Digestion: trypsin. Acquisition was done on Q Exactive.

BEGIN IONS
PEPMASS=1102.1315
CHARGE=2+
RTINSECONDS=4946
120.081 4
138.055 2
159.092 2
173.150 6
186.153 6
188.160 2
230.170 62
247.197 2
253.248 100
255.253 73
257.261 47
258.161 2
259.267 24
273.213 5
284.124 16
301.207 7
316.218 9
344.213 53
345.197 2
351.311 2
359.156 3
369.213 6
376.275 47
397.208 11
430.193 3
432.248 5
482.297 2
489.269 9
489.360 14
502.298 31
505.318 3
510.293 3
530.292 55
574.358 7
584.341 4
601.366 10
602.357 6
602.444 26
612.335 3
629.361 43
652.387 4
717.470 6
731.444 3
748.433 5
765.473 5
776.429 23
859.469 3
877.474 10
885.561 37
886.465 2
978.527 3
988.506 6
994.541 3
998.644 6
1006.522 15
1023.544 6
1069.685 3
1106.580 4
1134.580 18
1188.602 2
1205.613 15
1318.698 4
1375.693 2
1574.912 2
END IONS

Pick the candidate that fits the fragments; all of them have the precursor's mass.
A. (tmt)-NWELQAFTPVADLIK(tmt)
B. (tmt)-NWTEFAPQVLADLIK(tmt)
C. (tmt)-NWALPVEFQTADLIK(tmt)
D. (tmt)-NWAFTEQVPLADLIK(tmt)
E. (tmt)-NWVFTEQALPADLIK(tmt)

Final answer: E, (tmt)-NWVFTEQALPADLIK(tmt).

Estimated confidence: very high, 99%
Peak identities: y1 at 376.28, y2 at 489.36, y3 at 602.44, y4 at 717.47, y6 at 885.56, y7 at 998.64, y8 at 1069.69, y12 at 1574.91, b1 at 344.21, b2 at 530.29, b3 at 629.36, b4 at 776.43, b5 at 877.47, b6 at 1006.52, b7 at 1134.58, b8 at 1205.61, b9 at 1318.70, b3-NH3 at 612.34, b5-H2O at 859.47, b6-H2O at 988.51, a1 at 316.22, a2 at 502.30, a3 at 601.37, a4 at 748.43, a6 at 978.53, a7 at 1106.58, internal PAD at 284.12, internal TEQ at 359.16, internal LPAD at 397.21, internal TEQA at 430.19, internal PADLI at 510.29, imm. F at 120.08, imm. W at 159.09, tag ion at 230.17
Apparently also in the isolation window: (tmt)-AMGIM(ox)NSFINDIFEK(tmt), charge 2, m/z 1102.58; its peaks: b2 at 432.25, b3 at 489.27, y2 at 505.32, b4 at 602.36, y3 at 652.39, y4 at 765.47, y6 at 994.54